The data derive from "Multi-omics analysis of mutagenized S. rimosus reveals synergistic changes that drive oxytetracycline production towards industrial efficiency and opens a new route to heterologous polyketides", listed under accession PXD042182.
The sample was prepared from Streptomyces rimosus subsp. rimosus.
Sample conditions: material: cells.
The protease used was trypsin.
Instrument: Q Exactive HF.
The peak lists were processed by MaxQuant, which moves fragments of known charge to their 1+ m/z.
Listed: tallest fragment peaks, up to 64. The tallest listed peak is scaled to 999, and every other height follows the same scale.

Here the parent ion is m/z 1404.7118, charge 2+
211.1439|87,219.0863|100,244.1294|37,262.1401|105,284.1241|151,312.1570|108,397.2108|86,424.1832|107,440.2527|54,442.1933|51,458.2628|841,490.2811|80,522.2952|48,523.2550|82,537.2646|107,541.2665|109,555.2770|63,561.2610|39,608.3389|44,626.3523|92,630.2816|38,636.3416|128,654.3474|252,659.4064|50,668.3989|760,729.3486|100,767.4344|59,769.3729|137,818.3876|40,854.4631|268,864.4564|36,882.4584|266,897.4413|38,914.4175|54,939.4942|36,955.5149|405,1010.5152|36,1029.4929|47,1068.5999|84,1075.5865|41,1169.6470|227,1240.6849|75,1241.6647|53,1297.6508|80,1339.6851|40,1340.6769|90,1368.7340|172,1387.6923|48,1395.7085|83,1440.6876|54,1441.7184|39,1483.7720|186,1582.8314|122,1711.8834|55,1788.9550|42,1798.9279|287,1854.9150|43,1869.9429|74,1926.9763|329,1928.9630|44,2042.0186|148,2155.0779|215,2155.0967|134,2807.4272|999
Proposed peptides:
1) LPADGTVLDGASEVDQATITGEPLPVDK 99%
PTMs: none
Molecular formula: C121H198N30O46
Backbone bonds with an ion: 20 of 27
Source protein: Cation-transporting P-type ATPase J (ctpJ, A0ABY3ZBT7)
Residues: 206-233
Species: Streptomyces rimosus
Neutral mass: 2807.409 Da
Order not shown by the fragments: L1-P2, A3-D4, G5-T6, G21-E22, P23-L24, P25-V26, D27-K28
Annotation: y2 (262.1401), y4 (458.2628), y6 (668.3989), y8 (854.4631), y9 (955.5149), y10 (1068.5999), y11 (1169.6470), y12 (1240.6849), y13 (1368.7340), y14 (1483.7720), y15 (1582.8314), y16 (1711.8834), y17 (1798.9279), y18 (1869.9429), y19 (1926.9763), y20 (2042.0186), y21 (2155.0779), b2 (211.1439), b4 (397.2108), b6 (555.2770), b7 (654.3474), b8 (767.4344), b9 (882.4584), b10 (939.4942), b11 (1010.5152), b15 (1440.6876), y2-18 (244.1294), y4-18 (440.2527), b6-18 (537.2646), b7-18 (636.3416), b9-18 (864.4564), a7 (626.3523), p-18^2 (1395.7085), internal PAD (284.1241), internal PVD (312.1570), internal PADGT (442.1933), internal PLPVD (522.2952), internal PADGTV (541.2665)